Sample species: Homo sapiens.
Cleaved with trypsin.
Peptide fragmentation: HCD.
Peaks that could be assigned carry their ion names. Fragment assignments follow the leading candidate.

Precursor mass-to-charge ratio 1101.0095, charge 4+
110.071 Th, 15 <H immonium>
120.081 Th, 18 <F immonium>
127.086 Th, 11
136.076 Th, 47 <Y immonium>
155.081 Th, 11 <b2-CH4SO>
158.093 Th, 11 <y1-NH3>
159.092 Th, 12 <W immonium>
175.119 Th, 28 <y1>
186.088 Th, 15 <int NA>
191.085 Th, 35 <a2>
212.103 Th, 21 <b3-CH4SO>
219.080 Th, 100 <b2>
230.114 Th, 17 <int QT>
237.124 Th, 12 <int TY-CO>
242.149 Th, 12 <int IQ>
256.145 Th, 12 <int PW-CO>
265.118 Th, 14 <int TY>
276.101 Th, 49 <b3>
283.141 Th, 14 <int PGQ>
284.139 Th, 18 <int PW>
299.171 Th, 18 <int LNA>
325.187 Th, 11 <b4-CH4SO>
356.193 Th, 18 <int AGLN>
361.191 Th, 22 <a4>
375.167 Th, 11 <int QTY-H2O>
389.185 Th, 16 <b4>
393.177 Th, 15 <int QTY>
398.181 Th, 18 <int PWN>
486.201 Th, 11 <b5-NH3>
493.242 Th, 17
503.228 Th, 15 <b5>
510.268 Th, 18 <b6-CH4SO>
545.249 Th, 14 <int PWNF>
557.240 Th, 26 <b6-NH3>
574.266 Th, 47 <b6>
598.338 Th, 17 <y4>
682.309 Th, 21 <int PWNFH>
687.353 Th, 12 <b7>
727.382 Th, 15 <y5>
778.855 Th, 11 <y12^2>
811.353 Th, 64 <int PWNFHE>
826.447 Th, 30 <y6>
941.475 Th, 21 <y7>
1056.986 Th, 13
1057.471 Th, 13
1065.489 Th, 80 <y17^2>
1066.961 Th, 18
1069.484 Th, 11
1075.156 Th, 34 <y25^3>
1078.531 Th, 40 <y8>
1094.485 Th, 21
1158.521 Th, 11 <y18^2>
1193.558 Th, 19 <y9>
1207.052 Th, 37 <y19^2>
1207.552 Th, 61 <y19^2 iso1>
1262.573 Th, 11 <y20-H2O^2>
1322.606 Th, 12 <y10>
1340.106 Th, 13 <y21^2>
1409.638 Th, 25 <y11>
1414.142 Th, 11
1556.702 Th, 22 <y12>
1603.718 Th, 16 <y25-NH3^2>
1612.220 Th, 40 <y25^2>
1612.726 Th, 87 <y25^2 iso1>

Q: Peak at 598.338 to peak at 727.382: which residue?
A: For a gap of 129.044, the match is glutamate (E), with residue mass 129.043.

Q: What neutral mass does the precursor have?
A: 4400.009 Da; that is (m/z − 1.00728) times 4.

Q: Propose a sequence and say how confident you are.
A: M(ox)AGLNAIQTYVPWNFHEPWPGQYQFSEDHDVEYFLR (99%)

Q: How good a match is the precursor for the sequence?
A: Using the theoretical m/z of 1101.0088, one obtains an error of +0.6 ppm.

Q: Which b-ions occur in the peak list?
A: b2, b3, b4, b5, b6 and b7.